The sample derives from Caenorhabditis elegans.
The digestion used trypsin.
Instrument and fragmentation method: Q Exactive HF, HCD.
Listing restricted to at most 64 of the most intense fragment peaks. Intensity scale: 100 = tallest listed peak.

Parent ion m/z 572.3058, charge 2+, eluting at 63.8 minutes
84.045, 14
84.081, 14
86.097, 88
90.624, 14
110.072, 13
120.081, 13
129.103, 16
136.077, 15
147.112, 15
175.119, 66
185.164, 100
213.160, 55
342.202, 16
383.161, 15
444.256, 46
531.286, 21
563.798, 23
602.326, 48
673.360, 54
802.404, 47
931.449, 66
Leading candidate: VLEEAASPATR (prob. 99%)
Elemental formula: C48H82N14O18
Intensity explained: 82%
Bond coverage: 7 of 10
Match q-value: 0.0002
Protein's organism: Caenorhabditis elegans
Observed mass: 1142.597 Da
Order not fixed by the main ion series: V1-L2, P8-T10
Peak identities:
mz,ion
185.164,a2
86.097,imm L/I
175.119,y1
931.449,y9
213.160,b2
673.360,y7
602.326,y6
802.404,y8
444.256,y4
531.286,y5
342.202,b3
84.045,imm E-H2O